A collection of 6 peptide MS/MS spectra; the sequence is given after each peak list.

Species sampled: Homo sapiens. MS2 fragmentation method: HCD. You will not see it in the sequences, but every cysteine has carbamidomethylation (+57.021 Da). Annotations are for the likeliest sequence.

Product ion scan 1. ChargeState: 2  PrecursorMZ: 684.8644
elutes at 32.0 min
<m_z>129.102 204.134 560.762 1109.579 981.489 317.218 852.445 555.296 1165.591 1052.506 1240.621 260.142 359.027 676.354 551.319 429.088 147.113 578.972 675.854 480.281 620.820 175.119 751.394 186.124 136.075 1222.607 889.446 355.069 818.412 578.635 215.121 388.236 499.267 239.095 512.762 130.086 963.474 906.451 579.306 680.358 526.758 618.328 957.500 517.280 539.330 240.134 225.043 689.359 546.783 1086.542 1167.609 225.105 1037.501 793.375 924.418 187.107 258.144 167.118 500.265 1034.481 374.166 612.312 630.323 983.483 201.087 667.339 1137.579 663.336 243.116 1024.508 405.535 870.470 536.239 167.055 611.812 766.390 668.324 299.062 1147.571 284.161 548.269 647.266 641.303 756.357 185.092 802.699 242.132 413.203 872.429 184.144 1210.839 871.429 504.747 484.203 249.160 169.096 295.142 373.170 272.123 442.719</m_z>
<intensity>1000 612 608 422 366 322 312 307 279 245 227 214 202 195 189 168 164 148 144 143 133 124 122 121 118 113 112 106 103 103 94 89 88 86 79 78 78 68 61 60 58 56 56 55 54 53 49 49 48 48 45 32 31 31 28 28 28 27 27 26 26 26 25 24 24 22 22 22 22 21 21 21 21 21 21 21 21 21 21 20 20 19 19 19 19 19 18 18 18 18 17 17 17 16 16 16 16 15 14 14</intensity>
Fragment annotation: 129.10 = y1-H2O; 130.09 = y1-NH3; 136.08 = imm(Y); 147.11 = y1; 186.12 = y2-H2O; 187.11 = y2-NH3; 201.09 = internal-AE; 204.13 = y2; 240.13 = internal-KE-H2O; 242.13 = b2-H2O; 243.12 = b2-NH3; 258.14 = internal-KE; 260.14 = b2; 272.12 = internal-AEA; 317.22 = y3; 373.17 = internal-TAEA; 388.24 = b3; 480.28 = y4; 499.27 = b4-H2O; 517.28 = b4; 526.76 = b9(2+); 546.78 = y10-NH3(2+); 551.32 = y5; 555.30 = y10(2+); 611.81 = b11(2+); 612.31 = b11(2+)+i; 618.33 = b5; 620.82 = y11(2+); 663.34 = y6-NH3; 675.85 = precursor-H2O(2+); 676.35 = precursor-NH3(2+); 680.36 = y6; 689.36 = b6; 751.39 = y7; 818.41 = b7; 852.45 = y8; 871.43 = b8-H2O; 872.43 = b8-H2O+i; 889.45 = b8; 963.47 = y9-H2O; 981.49 = y9; 1024.51 = a9; 1052.51 = b9; 1109.58 = y10; 1147.57 = b10-H2O; 1165.59 = b10; 1222.61 = b11; 1240.62 = y11
Interpretation: KMKETAEAYLGK 99%
Precursor mass error: +1.7 ppm
Matched intensity: 71%
Stretches of unproven order: none

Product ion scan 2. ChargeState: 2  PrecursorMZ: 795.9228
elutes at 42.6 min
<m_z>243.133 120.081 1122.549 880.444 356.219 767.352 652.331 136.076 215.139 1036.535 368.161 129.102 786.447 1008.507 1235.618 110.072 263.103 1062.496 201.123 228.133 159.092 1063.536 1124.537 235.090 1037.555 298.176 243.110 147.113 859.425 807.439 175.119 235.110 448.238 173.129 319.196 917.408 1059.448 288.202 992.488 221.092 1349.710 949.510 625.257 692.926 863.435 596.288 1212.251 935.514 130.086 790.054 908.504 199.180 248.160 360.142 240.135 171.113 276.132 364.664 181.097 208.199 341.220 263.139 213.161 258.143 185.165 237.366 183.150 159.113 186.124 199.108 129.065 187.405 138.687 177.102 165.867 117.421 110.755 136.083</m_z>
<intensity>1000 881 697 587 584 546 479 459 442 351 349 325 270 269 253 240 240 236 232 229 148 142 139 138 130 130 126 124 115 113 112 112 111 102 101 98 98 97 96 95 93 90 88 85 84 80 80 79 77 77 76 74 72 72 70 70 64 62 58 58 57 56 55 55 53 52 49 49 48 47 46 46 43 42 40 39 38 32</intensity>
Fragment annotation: 120.08 = imm(F); 129.10 = y1-H2O; 130.09 = y1-NH3; 147.11 = y1; 215.14 = a2; 228.13 = internal-LN; 243.11 = internal-NQ; 243.13 = b2; 248.16 = y2; 319.20 = y3; 341.22 = internal-LLN; 356.22 = b3; 448.24 = y4; 652.33 = y6; 767.35 = y7; 880.44 = y8; 1008.51 = y9; 1122.55 = y10; 1235.62 = y11
Interpretation: LELLNQLDGFEATK 99%
Precursor mass error: +0.6 ppm
Matched intensity: 52%
Stretches of unproven order: L1-E2, G9-F10

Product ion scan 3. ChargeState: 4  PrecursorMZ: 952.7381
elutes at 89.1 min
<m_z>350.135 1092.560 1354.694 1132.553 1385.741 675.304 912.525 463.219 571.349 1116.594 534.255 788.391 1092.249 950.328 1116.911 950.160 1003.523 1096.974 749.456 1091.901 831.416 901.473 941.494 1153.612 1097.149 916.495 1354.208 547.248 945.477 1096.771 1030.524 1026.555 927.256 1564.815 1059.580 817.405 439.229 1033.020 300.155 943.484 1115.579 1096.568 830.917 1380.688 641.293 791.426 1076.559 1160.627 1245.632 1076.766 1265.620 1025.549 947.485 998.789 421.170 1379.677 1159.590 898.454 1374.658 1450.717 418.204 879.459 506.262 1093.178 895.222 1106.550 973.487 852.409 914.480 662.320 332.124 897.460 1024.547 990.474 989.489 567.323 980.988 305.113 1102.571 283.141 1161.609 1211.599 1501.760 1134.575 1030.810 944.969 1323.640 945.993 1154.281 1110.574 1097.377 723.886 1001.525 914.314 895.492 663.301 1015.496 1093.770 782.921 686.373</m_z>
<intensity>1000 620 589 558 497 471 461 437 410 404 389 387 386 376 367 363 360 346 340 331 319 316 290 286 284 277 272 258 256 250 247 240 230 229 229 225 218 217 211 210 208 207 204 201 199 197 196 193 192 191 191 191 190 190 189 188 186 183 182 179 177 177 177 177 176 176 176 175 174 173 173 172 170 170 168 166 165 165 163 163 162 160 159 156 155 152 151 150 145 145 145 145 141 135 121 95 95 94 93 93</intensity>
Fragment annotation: 283.14 = internal-APN; 300.16 = internal-VAE; 332.12 = b3-H2O; 350.14 = b3; 439.23 = internal-PNNL; 463.22 = b4; 506.26 = a5; 534.26 = b5; 567.32 = internal-PNNLK; 749.46 = y7; 879.46 = y15(2+); 895.49 = y8-NH3; 912.53 = y8; 944.97 = b17-NH3(2+); 945.48 = b17-NH3(2+)+i; 973.49 = b18-NH3(2+); 1033.02 = y18(2+); 1059.58 = y9; 1091.90 = y29(3+); 1106.55 = y19(2+); 1115.58 = y30(3+); 1160.63 = y10; 1211.60 = b22(2+); 1385.74 = y12
Interpretation: DAYLAPNNLKPVVAEFYGSKEDPQTFYYAVAVVK via the M+1 peak 85%
Matched intensity: 27%
Stretches of unproven order: D1-Y3, P6-E15, Y17-S19, K20-D22, P23-Q24, Y28-K34

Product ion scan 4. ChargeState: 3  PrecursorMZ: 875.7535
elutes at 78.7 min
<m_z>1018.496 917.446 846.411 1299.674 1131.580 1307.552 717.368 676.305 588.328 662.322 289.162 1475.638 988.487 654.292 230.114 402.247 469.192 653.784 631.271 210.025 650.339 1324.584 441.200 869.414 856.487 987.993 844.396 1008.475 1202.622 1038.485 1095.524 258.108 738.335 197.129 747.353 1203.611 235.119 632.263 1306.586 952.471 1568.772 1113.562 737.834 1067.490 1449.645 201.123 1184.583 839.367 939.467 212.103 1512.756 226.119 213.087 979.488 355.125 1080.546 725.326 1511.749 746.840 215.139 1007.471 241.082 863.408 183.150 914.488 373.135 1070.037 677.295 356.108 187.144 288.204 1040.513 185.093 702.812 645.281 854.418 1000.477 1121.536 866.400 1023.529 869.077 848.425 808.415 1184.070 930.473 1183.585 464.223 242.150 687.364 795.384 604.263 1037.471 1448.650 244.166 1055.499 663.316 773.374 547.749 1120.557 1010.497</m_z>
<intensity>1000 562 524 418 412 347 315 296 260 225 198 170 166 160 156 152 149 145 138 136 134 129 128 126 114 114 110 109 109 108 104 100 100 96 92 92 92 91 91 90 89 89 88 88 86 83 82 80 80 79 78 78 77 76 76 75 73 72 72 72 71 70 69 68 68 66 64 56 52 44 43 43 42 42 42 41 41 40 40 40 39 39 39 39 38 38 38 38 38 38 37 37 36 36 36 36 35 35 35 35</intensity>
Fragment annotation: 212.10 = internal-TAG-H2O; 226.12 = internal-AGP; 230.11 = internal-TAG; 289.16 = y3; 402.25 = y4; 588.33 = y5; 650.34 = y12(2+); 717.37 = y6; 846.41 = y7; 917.45 = y8; 1000.48 = y9-H2O; 1018.50 = y9; 1040.51 = y20-H2O(2+); 1113.56 = y10-H2O; 1131.58 = y10; 1202.62 = y11; 1299.67 = y12; 1511.75 = y14; 1512.76 = y14+i; 1568.77 = y15
Interpretation: (ac)-QEDLYPPTAGPDPALTAEEWLGGR 99%
Precursor mass error: -0.3 ppm
Matched intensity: 42%
Stretches of unproven order: Q1-A9, P11-D12, G22-R24

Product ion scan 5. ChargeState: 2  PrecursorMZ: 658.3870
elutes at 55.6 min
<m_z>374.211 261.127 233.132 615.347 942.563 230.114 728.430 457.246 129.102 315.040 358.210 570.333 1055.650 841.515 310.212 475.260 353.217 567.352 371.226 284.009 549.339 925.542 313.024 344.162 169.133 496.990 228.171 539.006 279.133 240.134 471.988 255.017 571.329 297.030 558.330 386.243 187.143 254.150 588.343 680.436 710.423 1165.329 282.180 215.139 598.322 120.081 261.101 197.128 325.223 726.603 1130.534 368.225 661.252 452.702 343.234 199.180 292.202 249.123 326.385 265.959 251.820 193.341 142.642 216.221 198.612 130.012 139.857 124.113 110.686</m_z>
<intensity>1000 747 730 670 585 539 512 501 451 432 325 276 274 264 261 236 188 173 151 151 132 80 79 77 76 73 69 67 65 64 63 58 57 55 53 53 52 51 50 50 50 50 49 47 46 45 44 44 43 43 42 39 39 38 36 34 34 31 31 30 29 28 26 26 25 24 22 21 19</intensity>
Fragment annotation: 187.14 = internal-IT-CO; 197.13 = b2-CH4SO; 215.14 = internal-IT; 228.17 = internal-VK; 230.11 = y2; 233.13 = a2; 261.13 = b2; 310.21 = b3-CH4SO; 325.22 = internal-VKP; 358.21 = y3; 371.23 = internal-LGTV; 374.21 = b3; 386.24 = internal-GTVK; 457.25 = b4-H2O; 475.26 = b4; 558.33 = y5; 570.33 = b5-H2O; 588.34 = b5; 598.32 = y6-NH3; 615.35 = y6; 710.42 = y7-H2O; 728.43 = y7; 841.52 = y8; 925.54 = y9-NH3; 942.56 = y9; 1055.65 = y10
Interpretation: M(ox)LITILGTVKPN 99%
Precursor mass error: +1.0 ppm
Matched intensity: 71%
Stretches of unproven order: M1-L2, T8-V9, P11-N12

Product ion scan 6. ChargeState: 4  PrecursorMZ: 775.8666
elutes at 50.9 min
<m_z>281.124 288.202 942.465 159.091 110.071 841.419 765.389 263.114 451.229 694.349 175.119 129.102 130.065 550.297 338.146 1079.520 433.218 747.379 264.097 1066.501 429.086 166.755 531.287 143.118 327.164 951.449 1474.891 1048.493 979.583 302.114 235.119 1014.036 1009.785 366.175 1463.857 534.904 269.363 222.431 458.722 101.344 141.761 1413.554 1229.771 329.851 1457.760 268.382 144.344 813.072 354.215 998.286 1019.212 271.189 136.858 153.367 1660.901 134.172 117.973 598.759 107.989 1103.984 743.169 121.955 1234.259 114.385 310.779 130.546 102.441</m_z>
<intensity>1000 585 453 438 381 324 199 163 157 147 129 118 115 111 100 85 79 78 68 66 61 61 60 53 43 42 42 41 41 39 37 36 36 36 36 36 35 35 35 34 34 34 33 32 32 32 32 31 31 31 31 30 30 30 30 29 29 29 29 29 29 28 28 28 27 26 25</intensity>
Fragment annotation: 110.07 = imm(H); 159.09 = imm(W); 175.12 = y1; 288.20 = y2; 302.11 = internal-WD; 531.29 = y4; 550.30 = b5; 694.35 = y5; 747.38 = b7-H2O; 765.39 = b7; 841.42 = y6; 942.47 = y7; 951.45 = y14-H2O(2+); 1066.50 = b9; 1079.52 = y8
Interpretation: EHGIITNWDDM(ox)EKIWHHTFYNELR 90%
Precursor mass error: +2.4 ppm
Matched intensity: 49%
Stretches of unproven order: E1-I5, T6-N7, W8-D9, D10-H16, N21-E22